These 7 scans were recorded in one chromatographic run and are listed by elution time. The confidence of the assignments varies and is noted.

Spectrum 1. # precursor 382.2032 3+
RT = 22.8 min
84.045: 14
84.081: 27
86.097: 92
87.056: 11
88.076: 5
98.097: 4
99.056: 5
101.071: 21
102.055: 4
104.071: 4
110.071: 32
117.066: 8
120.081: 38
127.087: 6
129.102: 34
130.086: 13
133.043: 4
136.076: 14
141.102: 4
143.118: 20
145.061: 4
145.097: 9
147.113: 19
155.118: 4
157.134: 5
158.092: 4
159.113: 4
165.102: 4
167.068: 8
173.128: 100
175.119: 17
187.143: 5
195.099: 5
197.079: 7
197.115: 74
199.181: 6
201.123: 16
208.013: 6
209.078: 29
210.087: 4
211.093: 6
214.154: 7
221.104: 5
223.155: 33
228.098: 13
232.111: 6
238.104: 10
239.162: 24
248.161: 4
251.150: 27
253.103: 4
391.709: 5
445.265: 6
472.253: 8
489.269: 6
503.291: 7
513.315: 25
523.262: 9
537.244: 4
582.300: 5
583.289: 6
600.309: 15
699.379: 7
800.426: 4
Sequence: SLGSTVQSHTK
Certainty: 98%
Other candidates: none
Formula: C47H81N15O18 | Calculated monoisotopic mass: 1143.5884 Da | Error: -0.5 ppm | Measured neutral mass: 1143.588 Da
Marked peaks:
147.113,y1
248.161,y2
472.253,y4
600.309,y5
699.379,y6
800.426,y7
201.123,b2
129.102,y1-H2O
130.086,y1-NH3
582.300,y5-H2O
583.289,y5-NH3
391.709,y7-H2O²⁺
173.128,a2
84.045,imm. Q-NH3
84.081,imm. K-NH3
86.097,imm. L/I
101.071,imm. Q
110.071,imm. H

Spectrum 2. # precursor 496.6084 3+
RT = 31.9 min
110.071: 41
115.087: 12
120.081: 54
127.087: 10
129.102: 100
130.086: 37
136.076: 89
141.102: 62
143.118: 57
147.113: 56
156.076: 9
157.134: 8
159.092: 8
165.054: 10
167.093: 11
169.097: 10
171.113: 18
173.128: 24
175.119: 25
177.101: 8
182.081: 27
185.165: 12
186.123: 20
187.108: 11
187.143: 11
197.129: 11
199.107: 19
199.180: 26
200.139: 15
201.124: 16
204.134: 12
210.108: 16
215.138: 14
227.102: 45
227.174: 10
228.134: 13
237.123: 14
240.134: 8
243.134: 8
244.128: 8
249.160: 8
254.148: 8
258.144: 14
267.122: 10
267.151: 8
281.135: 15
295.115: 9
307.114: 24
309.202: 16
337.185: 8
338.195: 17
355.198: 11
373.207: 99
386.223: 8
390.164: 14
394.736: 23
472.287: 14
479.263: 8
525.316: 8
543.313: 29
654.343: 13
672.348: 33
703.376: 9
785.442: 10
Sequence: [Carbamidomethyl]-KKPEYLEGLPEK
Certainty: 60%
Other candidates: K[Carbamidomethyl]KPEYLEGLPEK - 10%; none of these - 30%
The site of the modification is ambiguous.
Measured neutral mass: 1486.803 Da
Marked peaks, assuming the first:
147.113,y1
373.207,y3
187.108,y3²⁺
543.313,y5
785.442,y7
186.123,b1
703.376,b5
129.102,y1-H2O
130.086,y1-NH3
258.144,y2-H2O
355.198,y3-H2O
654.343,y6-H2O
390.164,internal-PEY
136.076,imm. Y

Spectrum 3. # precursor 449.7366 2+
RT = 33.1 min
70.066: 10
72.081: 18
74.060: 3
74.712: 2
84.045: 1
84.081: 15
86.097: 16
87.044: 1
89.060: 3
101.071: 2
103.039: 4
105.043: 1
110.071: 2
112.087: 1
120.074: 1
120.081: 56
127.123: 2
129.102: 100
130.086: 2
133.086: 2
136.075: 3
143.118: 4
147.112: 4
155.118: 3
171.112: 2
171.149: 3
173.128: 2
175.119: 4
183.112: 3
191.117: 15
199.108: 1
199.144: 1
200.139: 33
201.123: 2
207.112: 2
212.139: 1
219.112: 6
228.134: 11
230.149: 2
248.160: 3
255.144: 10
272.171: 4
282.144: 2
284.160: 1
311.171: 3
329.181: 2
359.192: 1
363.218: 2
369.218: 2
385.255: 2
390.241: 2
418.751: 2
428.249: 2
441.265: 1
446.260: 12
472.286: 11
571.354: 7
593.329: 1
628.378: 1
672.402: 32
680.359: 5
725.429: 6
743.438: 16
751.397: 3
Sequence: FASFPTTK
Certainty: 95%
Other candidates: none
Formula: C43H63N9O12 | Calculated monoisotopic mass: 897.4596 Da | Error: -1.1 ppm | Measured neutral mass: 897.459 Da
Marked peaks:
147.112,y1
248.160,y2
446.260,y4
593.329,y5
680.359,y6
751.397,y7
219.112,b2
129.102,y1-H2O
130.086,y1-NH3
230.149,y2-H2O
428.249,y4-H2O
191.117,a2
70.066,imm. P
74.060,imm. T
84.081,imm. K-NH3
120.081,imm. F

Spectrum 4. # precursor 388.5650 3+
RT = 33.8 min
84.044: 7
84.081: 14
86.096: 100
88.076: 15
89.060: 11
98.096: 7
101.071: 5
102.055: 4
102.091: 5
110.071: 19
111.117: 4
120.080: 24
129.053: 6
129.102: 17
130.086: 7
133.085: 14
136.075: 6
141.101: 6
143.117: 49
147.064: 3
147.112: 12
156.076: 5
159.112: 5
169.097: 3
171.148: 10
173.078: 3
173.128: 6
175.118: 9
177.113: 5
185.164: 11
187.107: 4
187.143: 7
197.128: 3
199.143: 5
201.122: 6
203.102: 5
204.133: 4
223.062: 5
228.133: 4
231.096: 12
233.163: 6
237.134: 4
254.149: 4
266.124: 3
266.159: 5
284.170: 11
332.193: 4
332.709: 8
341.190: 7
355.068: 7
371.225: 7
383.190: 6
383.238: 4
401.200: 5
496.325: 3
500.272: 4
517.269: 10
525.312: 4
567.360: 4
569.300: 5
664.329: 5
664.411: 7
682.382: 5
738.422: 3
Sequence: [Carbamidomethyl]-LTEVPALVHK
Certainty: 70%
Other candidates: none of these - 30%
Measured neutral mass: 1162.673 Da
Marked peaks:
147.112,y1
284.170,y2
383.238,y3
496.325,y4
567.360,y5
664.411,y6
332.709,y6²⁺
401.200,b3
500.272,b4
129.102,y1-H2O
130.086,y1-NH3
266.159,y2-H2O
254.149,b2-H2O
383.190,b3-H2O
143.117,a1
141.101,internal-PA-CO
169.097,internal-PA
197.128,internal-VP
203.102,internal-TE-CO
231.096,internal-TE
237.134,internal-VH
84.044,imm. E-H2O
84.081,imm. K-NH3
86.096,imm. L/I
102.055,imm. E
110.071,imm. H

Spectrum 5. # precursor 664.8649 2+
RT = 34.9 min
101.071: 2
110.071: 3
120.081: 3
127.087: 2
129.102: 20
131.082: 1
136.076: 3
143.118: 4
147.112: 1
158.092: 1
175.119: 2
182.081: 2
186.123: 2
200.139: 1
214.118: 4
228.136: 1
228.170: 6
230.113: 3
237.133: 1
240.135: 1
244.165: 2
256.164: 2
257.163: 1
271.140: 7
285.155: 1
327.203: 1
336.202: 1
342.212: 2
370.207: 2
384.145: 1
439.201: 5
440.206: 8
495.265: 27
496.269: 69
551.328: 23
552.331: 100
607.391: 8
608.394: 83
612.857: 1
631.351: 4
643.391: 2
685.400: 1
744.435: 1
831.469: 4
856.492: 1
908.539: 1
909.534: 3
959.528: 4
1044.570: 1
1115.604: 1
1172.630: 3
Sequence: [Carbamidomethyl]-VGGVQSLGGTGALR
Certainty: 40%
Other candidates: none of these - 60%
Measured neutral mass: 1327.715 Da
Marked peaks:
175.119,y1
631.351,y7
744.435,y8
831.469,y9
959.528,y10
1172.630,y13
214.118,b2
271.140,b3
370.207,b4
158.092,y1-NH3
342.212,y3-NH3
129.102,a1
186.123,a2
101.071,imm. Q

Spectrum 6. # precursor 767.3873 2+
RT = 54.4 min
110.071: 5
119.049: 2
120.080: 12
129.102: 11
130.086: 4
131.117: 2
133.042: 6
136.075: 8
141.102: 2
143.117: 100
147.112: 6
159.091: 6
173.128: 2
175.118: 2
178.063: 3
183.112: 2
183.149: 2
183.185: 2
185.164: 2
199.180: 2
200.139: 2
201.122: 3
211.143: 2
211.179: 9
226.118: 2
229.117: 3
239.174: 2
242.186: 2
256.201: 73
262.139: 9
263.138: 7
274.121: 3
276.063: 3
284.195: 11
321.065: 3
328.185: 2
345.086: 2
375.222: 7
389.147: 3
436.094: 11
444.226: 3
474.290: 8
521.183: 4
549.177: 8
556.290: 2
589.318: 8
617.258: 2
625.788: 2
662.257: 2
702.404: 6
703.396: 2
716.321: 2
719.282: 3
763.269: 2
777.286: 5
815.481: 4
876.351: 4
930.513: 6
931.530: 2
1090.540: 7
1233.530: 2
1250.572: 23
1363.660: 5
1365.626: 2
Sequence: [Carbamidomethyl]-LIC[Carbamidomethyl]C[Carbamidomethyl]DILDVLDK
Certainty: 85%
Other candidates: none of these - 15%
Formula: C65H112N16O22S2 | Calculated monoisotopic mass: 1532.7579 Da | Error: +1.4 ppm | Measured neutral mass: 1532.760 Da
Marked peaks:
147.112,y1
262.139,y2
375.222,y3
474.290,y4
589.318,y5
702.404,y6
815.481,y7
930.513,y8
1090.540,y9
1250.572,y10
625.788,y10²⁺
1363.660,y11
284.195,b2
444.226,b3
719.282,b5
129.102,y1-H2O
130.086,y1-NH3
143.117,a1
256.201,a2
201.122,internal-DI-CO
229.117,internal-DI
274.121,internal-IC[Carbamidomethyl]
276.063,internal-C[Carbamidomethyl]D
321.065,internal-C[Carbamidomethyl]C[Carbamidomethyl]
328.185,internal-LDV
389.147,internal-C[Carbamidomethyl]DI
436.094,internal-C[Carbamidomethyl]C[Carbamidomethyl]D
549.177,internal-IC[Carbamidomethyl]C[Carbamidomethyl]D
133.042,imm. C(cam)

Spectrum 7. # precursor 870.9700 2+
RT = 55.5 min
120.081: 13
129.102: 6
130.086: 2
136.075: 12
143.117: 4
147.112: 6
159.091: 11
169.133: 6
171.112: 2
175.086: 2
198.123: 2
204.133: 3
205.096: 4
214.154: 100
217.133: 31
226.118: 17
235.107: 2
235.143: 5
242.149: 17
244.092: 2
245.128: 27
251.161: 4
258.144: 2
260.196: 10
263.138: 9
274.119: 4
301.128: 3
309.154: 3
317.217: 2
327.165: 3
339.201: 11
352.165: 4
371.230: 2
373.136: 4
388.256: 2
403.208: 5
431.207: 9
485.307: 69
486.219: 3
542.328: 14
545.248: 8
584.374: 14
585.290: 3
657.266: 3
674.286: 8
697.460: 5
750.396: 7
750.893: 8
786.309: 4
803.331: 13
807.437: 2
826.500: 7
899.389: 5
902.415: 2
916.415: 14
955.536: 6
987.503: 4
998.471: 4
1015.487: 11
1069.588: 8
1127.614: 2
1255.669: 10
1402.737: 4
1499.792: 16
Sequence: [Carbamidomethyl]-ALPFWNEEIVPQIK
Certainty: 70%
Other candidates: none of these - 30%
Measured neutral mass: 1739.925 Da
Marked peaks:
147.112,y1
260.196,y2
388.256,y3
485.307,y4
584.374,y5
697.460,y6
826.500,y7
955.536,y8
1069.588,y9
1255.669,y10
1402.737,y11
1499.792,y12
750.396,y12²⁺
242.149,b2
339.201,b3
129.102,y1-H2O
130.086,y1-NH3
371.230,y3-NH3
214.154,a2
198.123,internal-PQ-CO
217.133,internal-PF-CO
226.118,internal-PQ
244.092,internal-NE
245.128,internal-PF
301.128,internal-WN
373.136,internal-NEE
431.207,internal-PFW
486.219,internal-NEEI
545.248,internal-PFWN
674.286,internal-PFWNE
803.331,internal-PFWNEE
120.081,imm. F
159.091,imm. W
750.893,y12²⁺ M+1

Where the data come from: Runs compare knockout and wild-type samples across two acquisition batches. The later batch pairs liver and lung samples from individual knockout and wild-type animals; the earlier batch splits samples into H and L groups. Sample details: genotype: wild type; material: lung. Digestion of the proteins employed trypsin. Fragmentation by HCD.